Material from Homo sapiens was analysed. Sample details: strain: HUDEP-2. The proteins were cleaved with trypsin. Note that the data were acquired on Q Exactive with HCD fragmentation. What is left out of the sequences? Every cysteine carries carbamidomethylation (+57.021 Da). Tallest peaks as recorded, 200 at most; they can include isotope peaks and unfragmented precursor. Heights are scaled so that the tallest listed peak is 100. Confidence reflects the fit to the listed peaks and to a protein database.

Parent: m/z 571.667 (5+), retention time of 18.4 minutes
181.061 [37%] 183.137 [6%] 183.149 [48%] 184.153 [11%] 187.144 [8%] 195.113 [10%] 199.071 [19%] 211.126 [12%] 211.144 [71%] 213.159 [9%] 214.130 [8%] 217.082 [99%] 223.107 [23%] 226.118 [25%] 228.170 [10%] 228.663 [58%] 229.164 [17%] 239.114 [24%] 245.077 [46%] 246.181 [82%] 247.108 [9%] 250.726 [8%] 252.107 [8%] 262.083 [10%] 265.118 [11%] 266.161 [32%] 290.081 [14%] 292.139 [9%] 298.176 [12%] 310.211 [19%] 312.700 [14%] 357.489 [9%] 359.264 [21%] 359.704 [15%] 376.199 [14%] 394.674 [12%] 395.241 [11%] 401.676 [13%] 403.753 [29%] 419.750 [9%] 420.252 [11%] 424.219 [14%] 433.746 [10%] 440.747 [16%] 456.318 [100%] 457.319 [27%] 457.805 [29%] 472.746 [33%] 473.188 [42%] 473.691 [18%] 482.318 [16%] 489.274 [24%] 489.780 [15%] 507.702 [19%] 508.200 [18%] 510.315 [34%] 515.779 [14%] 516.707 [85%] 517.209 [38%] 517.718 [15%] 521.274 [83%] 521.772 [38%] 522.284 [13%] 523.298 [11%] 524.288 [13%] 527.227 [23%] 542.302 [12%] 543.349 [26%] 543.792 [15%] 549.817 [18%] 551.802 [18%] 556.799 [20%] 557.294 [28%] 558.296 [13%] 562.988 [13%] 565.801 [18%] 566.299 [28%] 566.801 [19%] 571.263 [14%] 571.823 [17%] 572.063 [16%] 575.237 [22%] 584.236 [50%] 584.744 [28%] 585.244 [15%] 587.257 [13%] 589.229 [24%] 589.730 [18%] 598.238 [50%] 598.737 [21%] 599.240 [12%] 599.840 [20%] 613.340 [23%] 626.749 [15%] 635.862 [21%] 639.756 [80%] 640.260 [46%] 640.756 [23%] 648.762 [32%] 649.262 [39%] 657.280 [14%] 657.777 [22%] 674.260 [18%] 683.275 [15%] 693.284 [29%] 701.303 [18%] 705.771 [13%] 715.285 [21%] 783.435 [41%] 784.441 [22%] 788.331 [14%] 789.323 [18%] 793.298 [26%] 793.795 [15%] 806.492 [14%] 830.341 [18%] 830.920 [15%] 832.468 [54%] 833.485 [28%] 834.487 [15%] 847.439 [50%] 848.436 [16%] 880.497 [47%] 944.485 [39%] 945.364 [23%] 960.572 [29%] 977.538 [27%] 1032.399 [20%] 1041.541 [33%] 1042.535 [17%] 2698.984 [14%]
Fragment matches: y2 +VK at 246.181, y3 +I at 359.264, y4 +P at 456.318, y4 2+ at 228.663, y5 +S at 543.349, y8 +TST at 832.468, y9 +K at 960.572, y11 2+ +TH at 599.840, b2 +DE at 245.077, b5 +YER at 693.284, b6 +H at 830.341, b7 +N[Deamidated] at 945.364, b7 2+ at 473.188, b8 +S at 1032.399, b8 2+ at 516.707, b9 2+ +Y at 598.238, b10 2+ +T at 648.762, b12 2+ +CE at 793.298, y2-H2O at 228.170, b8-H2O 2+ at 507.702, b9-H2O 2+ at 589.229, b10-H2O 2+ at 639.756, a2 at 217.082, int SPI at 298.176, int PIV at 310.211, y4 2+ M+1 at 229.164, y4 M+1 at 457.319, b7 2+ M+1 at 473.691, b8-H2O 2+ M+1 at 508.200, b8 2+ M+1 at 517.209, b9-H2O 2+ M+1 at 589.730, b9 2+ M+1 at 598.737, b9 2+ M+2 at 599.240, b10-H2O 2+ M+1 at 640.260, b10-H2O 2+ M+2 at 640.756, b10 2+ M+1 at 649.262, b12 2+ M+1 at 793.795
Suggested sequence: DEYERHN[Deamidated]SYTCEATHKTSTSPIVK, confident
Formula: C120H184N34O45S
Bond coverage: 15 of 23
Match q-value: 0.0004
Order not shown by the fragments: D1-E2, Y3-R5, C11-E12, T14-H15, T17-T19, V23-K24